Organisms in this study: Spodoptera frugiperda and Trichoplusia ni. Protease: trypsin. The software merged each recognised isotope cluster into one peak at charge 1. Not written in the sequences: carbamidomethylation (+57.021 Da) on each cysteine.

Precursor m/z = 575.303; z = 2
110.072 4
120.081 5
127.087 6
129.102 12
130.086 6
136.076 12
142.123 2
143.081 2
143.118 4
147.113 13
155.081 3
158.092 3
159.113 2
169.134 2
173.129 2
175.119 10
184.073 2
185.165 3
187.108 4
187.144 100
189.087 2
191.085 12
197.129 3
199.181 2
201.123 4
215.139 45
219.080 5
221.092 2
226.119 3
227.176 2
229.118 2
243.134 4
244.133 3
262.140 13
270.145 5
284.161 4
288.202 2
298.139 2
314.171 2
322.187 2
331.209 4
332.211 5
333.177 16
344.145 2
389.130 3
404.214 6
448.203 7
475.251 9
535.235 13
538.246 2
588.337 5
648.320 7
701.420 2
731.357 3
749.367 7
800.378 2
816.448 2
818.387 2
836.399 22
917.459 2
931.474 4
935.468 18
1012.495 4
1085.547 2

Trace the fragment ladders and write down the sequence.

The uncharged mass of the precursor at m/z 575.303 (2+) is 1148.591 Da.

With water plus a proton (19.018) as the starting point, the y ladder from the C-terminus reads:
y1 147.113: +128.095 = K
y2 262.140: +115.027 = D
y3 333.177: +71.037 = A
y4 448.203: +115.026 = D
y5 535.235: +87.032 = S
y6 648.320: +113.085 = L/I
y7 749.367: +101.047 = T
y8 836.399: +87.032 = S
y9 935.468: +99.069 = V
From the last y ion to the whole peptide (MH+): 214.13 = maybe L/I + T; order not shown

From these steps alone: (214.13 Da)VSTLSDADK. L is written for L/I.

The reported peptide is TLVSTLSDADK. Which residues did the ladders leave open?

- TL: calculated 214.132, observed 214.13
Its calculated mass is 1148.592 Da, and the precursor gives 1148.591.

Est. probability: 99%
What each peak is:
m/z 129.10: y1-H2O+
m/z 130.09: y1-NH3+
m/z 147.11: y1+
m/z 159.11: internal VS-CO
m/z 173.13: internal LS-CO
m/z 187.11: internal VS
m/z 187.14: a2+
m/z 189.09: internal ST
m/z 197.13: b2-H2O+
m/z 201.12: internal LS
m/z 215.14: b2+
m/z 262.14: y2+
m/z 333.18: y3+
m/z 389.13: internal SDAD
m/z 448.20: y4+
m/z 535.24: y5+
m/z 648.32: y6+
m/z 731.36: y7-H2O+
m/z 749.37: y7+
m/z 818.39: y8-H2O+
m/z 836.40: y8+
m/z 917.46: y9-H2O+
m/z 935.47: y9+